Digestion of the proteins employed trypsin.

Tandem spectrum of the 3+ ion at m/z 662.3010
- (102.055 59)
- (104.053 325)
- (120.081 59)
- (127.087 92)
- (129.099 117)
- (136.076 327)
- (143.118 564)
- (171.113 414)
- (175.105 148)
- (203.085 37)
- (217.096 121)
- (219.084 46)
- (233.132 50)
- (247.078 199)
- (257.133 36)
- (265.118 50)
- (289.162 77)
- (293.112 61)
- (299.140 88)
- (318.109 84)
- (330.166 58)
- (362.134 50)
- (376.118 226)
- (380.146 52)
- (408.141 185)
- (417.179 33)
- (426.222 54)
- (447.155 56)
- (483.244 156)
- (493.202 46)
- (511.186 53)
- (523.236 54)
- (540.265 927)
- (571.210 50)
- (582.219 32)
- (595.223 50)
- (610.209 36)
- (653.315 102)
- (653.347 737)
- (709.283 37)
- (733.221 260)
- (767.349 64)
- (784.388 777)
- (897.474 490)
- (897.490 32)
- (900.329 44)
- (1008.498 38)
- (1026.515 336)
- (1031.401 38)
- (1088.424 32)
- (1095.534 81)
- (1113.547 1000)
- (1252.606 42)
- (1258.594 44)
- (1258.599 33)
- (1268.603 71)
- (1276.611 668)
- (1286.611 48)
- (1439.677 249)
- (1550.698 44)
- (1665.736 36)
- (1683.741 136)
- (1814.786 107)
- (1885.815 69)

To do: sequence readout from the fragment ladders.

In neutral form, the 3+ precursor at m/z 662.3010 has a mass of 1983.881 Da.

Starting from water plus a proton (19.018), the y series reads from the C-terminus:
y2 289.162: +270.144 = perhaps N + R (order unknown)
y3 426.222: +137.060 = H
y4 483.244: +57.022 = G
y5 540.265: +57.021 = G
y6 653.347: +113.082 = L/I
y7 784.388: +131.041 = M
y8 897.474: +113.086 = L/I
y9 1026.515: +129.041 = E
y10 1113.547: +87.032 = S
y11 1276.611: +163.064 = Y
y12 1439.677: +163.066 = Y
y14 1683.741: +244.064 = perhaps D + E (order unknown)
y15 1814.786: +131.045 = M
y16 1885.815: +71.029 = A
Last y -> MH+ (whole peptide): 99.07 = V

Beginning at a proton (1.007), read the b ions from the N-terminus:
b2 171.113: +170.106 = perhaps A + V, or G + L/I (order unknown)
b4 417.179: +246.066 = perhaps D + M (order unknown)
b6 709.283: +292.104 = perhaps E + Y (order unknown)
b? 1088.424: +379.141 = residues left unassigned

Between the cleavages of b 417.179 and y 1683.741, by the precursor mass: 115.02 = D
Between the cleavages of b 417.179 and y 1439.677, by the precursor mass: 129.04 = E

Combined: VAMDEYYSELMLGGH[gap 270.144]. These steps give only the mass of each gap. Read L as L or I.

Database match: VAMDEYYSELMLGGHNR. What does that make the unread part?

NR weighs 270.144, for the gap of 270.144.
The whole peptide comes to 1983.882 Da, against 1983.881 measured.

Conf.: confident
Annotation:
m/z 289.162: y2
m/z 426.222: y3
m/z 483.244: y4
m/z 540.265: y5
m/z 653.347: y6
m/z 784.388: y7
m/z 897.474: y8
m/z 1026.515: y9
m/z 1113.547: y10
m/z 1276.611: y11
m/z 1439.677: y12
m/z 1683.741: y14
m/z 1814.786: y15
m/z 1885.815: y16
m/z 171.113: b2
m/z 417.179: b4
m/z 709.283: b6
m/z 1088.424: b9
m/z 523.236: y5-NH3
m/z 1008.498: y9-H2O
m/z 1095.534: y10-H2O
m/z 1258.599: y11-H2O
m/z 1550.698: y13-H2O
m/z 1665.736: y14-H2O
m/z 143.118: a2
m/z 203.085: int AM
m/z 265.118: int EY-CO
m/z 293.112: int EY
m/z 330.166: int SEL
m/z 362.134: int YSE-H2O
m/z 376.118: int MDE
m/z 380.146: int YSE
m/z 408.141: int DEY
m/z 447.155: int AMDE
m/z 102.055: imm(E)
m/z 104.053: imm(M)
m/z 136.076: imm(Y)